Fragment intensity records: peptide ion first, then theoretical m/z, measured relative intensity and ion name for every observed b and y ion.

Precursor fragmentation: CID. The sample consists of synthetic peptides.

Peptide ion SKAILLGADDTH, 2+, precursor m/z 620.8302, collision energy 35
* 216.134 = 20 b2
* 257.124 = 43 y2
* 287.171 = 14 b3
* 308.122 = 1 y6^2
* 313.715 = 6 b6^2
* 342.226 = 2 b7^2
* 364.664 = 7 y7^2
* 372.151 = 26 y3
* 400.255 = 42 b4
* 421.206 = 1 y8^2
* 477.748 = 2 y9^2
* 487.178 = 22 y4
* 492.772 = 3 b10^2
* 513.340 = 68 b5
* 543.295 = 3 b11^2
* 558.215 = 28 y5
* 577.314 = 4 y11^2
* 615.237 = 46 y6
* 626.424 = 21 b6
* 683.445 = 19 b7
* 728.321 = 100 y7
* 754.482 = 14 b8
* 841.405 = 97 y8
* 869.509 = 14 b9
* 954.489 = 30 y9
* 984.536 = 63 b10
* 1025.526 = 65 y10
* 1085.584 = 24 b11

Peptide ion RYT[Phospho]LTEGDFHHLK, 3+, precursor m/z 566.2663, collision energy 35
* 251.096 = 2 b3^2
* 260.197 = 2 y2
* 267.661 = 1 y4^2
* 320.172 = 5 b2
* 341.195 = 8 y5^2
* 358.162 = 1 b5^2
* 397.256 = 3 y3
* 398.709 = 2 y6^2
* 427.219 = 8 y7^2
* 491.741 = 2 y8^2
* 501.186 = 1 b3
* 534.315 = 100 y4
* 542.265 = 2 y9^2
* 598.807 = 5 y10^2
* 650.772 = 3 b10^2
* 681.383 = 2 y5
* 715.317 = 1 b5
* 719.301 = 6 b11^2
* 775.843 = 7 b12^2
* 796.410 = 1 y6
* 844.360 = 2 b6
* 853.432 = 3 y7
* 982.474 = 1 y8
* 1016.408 = 2 b8

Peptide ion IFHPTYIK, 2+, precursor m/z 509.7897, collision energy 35
* 260.197 = 1 y2
* 261.160 = 6 b2
* 379.713 = 100 y6^2
* 398.219 = 35 b3
* 423.260 = 2 y3
* 453.248 = 12 y7^2
* 524.308 = 2 y4
* 621.361 = 60 y5
* 758.420 = 38 y6
* 759.382 = 14 b6
* 872.466 = 8 b7
* 905.488 = 2 y7

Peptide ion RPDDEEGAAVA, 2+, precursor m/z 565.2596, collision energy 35
* 189.123 = 2 y2
* 435.683 = 2 b8^2
* 471.202 = 38 b9^2
* 520.736 = 100 b10^2
* 870.359 = 4 b8
* 941.396 = 28 b9

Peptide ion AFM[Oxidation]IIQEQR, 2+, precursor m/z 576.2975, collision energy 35
* 175.119 = 7 y1
* 219.113 = 4 b2
* 303.178 = 21 y2
* 366.148 = 54 b3
* 432.220 = 50 y3
* 467.245 = 80 y7^2
* 479.232 = 51 b4
* 540.779 = 9 y8^2
* 560.279 = 100 y4
* 592.316 = 52 b5
* 673.363 = 80 y5
* 720.375 = 24 b6
* 786.447 = 98 y6
* 849.417 = 18 b7
* 933.482 = 20 y7
* 977.476 = 16 b8

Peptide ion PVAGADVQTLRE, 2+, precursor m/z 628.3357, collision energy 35
* 197.128 = 10 b2
* 268.166 = 10 b3
* 304.162 = 9 y2
* 325.187 = 4 b4
* 396.224 = 8 b5
* 417.246 = 5 y3
* 466.246 = 2 y8^2
* 494.757 = 1 y9^2
* 511.251 = 18 b6
* 518.293 = 15 y4
* 530.275 = 6 y10^2
* 554.809 = 52 b11^2
* 579.809 = 3 y11^2
* 610.320 = 14 b7
* 646.352 = 22 y5
* 738.378 = 7 b8
* 745.420 = 25 y6
* 839.426 = 2 b9
* 860.447 = 33 y7
* 931.484 = 11 y8
* 952.510 = 4 b10
* 988.506 = 36 y9
* 1059.543 = 100 y10
* 1158.611 = 5 y11

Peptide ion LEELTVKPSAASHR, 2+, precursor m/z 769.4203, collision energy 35
* 243.134 = 3 b2
* 312.178 = 1 y2
* 372.177 = 10 b3
* 399.210 = 2 y3
* 407.239 = 2 b7^2
* 427.236 = 2 y8^2
* 455.766 = 5 b8^2
* 470.247 = 2 y4
* 485.261 = 3 b4
* 527.294 = 4 y10^2
* 541.284 = 3 y5
* 583.836 = 12 y11^2
* 586.308 = 4 b5
* 628.316 = 3 y6
* 648.357 = 22 y12^2
* 685.377 = 6 b6
* 712.878 = 3 y13^2
* 725.369 = 100 y7
* 853.464 = 49 y8
* 910.524 = 1 b8
* 952.532 = 20 y9
* 1053.580 = 18 y10
* 1166.664 = 2 y11
* 1295.707 = 1 y12
* 1363.722 = 5 b13

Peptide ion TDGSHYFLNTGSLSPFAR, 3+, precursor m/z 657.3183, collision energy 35
* 246.156 = 4 y2
* 393.224 = 3 y3
* 417.727 = 1 y8^2
* 468.251 = 4 y9^2
* 490.277 = 73 y4
* 518.230 = 9 b9^2
* 525.272 = 3 y10^2
* 568.754 = 17 b10^2
* 577.309 = 100 y5
* 597.265 = 10 b11^2
* 640.781 = 31 b12^2
* 690.393 = 26 y6
* 697.323 = 60 b13^2
* 740.839 = 71 b14^2
* 777.425 = 17 y7
* 834.447 = 16 y8
* 877.436 = 1 y16^2
* 898.418 = 3 b17^2
* 921.410 = 4 b8
* 935.495 = 3 y9
* 1035.453 = 11 b9
* 1136.501 = 4 b10
* 1280.554 = 1 b12

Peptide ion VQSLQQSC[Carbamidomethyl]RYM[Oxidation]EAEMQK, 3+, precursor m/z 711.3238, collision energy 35
* 228.134 = 4 b2
* 315.166 = 1 b3
* 535.254 = 1 y4
* 556.309 = 1 b5
* 601.271 = 2 y9^2
* 606.292 = 2 y5
* 681.286 = 4 y10^2
* 684.367 = 3 b6
* 724.802 = 7 y11^2
* 735.334 = 2 y6
* 788.831 = 10 y12^2
* 852.861 = 13 y13^2
* 863.880 = 2 b14^2
* 882.370 = 1 y7
* 909.403 = 13 y14^2
* 952.919 = 100 y15^2
* 993.429 = 2 b16^2
* 1016.948 = 3 y16^2

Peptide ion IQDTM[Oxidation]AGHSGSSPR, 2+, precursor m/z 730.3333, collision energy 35
* 272.172 = 21 y2
* 357.177 = 7 b3
* 359.204 = 21 y3
* 446.236 = 7 y4
* 458.225 = 14 b4
* 501.725 = 7 y10^2
* 503.257 = 50 y5
* 552.249 = 93 y11^2
* 590.289 = 100 y6
* 605.260 = 14 b5
* 609.762 = 71 y12^2
* 673.791 = 50 y13^2
* 676.297 = 21 b6
* 784.370 = 93 y8
* 855.407 = 64 y9
* 870.377 = 57 b8
* 957.409 = 29 b9
* 1002.442 = 29 y10
* 1014.431 = 7 b10
* 1101.463 = 14 b11
* 1103.490 = 29 y11
* 1188.495 = 14 b12
* 1218.517 = 64 y12

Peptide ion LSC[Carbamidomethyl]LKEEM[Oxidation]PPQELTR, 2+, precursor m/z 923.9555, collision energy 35
* 361.154 = 4 b3
* 389.251 = 4 y3
* 474.238 = 4 b4
* 518.293 = 3 y4
* 602.333 = 4 b5
* 687.340 = 6 y11^2
* 731.376 = 11 b6
* 743.405 = 14 y6
* 823.897 = 12 y13^2
* 840.457 = 100 y7
* 860.418 = 18 b7
* 867.413 = 6 y14^2
* 987.493 = 22 y8
* 1007.454 = 33 b8
* 1104.506 = 1 b9
* 1116.535 = 19 y9
* 1245.578 = 32 y10
* 1329.618 = 1 b11
* 1373.673 = 10 y11
* 1458.660 = 4 b12
* 1486.757 = 3 y12
* 1571.744 = 3 b13
* 1672.792 = 3 b14

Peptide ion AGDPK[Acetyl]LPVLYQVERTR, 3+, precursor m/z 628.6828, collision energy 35
* 244.093 = 6 b3
* 361.198 = 10 b7^2
* 582.330 = 6 y9^2
* 687.399 = 16 y11^2
* 721.388 = 3 b7
* 772.451 = 6 y12^2
* 820.978 = 100 y13^2
* 878.491 = 3 y14^2

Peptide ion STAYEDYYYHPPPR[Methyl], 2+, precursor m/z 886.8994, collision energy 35
* 286.187 = 3 y2
* 383.240 = 9 y3
* 423.187 = 1 b4
* 480.293 = 100 y4
* 552.230 = 3 b5
* 553.775 = 3 y8^2
* 611.288 = 2 y9^2
* 617.352 = 24 y5
* 667.257 = 4 b6
* 675.809 = 2 y10^2
* 695.783 = 3 b11^2
* 757.341 = 8 y11^2
* 780.415 = 18 y6
* 792.859 = 8 y12^2
* 830.320 = 7 b7
* 843.383 = 7 y13^2
* 943.478 = 14 y7
* 993.384 = 6 b8
* 1106.542 = 19 y8
* 1156.447 = 8 b9
* 1221.569 = 14 y9
* 1293.506 = 89 b10
* 1350.611 = 7 y10
* 1390.559 = 9 b11

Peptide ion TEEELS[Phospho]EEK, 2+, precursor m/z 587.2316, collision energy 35
* 231.098 = 100 b2
* 276.155 = 12 y2
* 343.144 = 3 y5^2
* 360.140 = 28 b3
* 405.198 = 12 y3
* 407.665 = 3 y6^2
* 472.186 = 15 y7^2
* 489.183 = 28 b4
* 536.708 = 21 y8^2
* 572.196 = 60 y4
* 602.267 = 18 b5
* 685.280 = 33 y5
* 769.265 = 3 b6
* 814.323 = 5 y6
* 898.308 = 3 b7
* 943.366 = 93 y7
* 1027.350 = 8 b8
* 1072.408 = 2 y8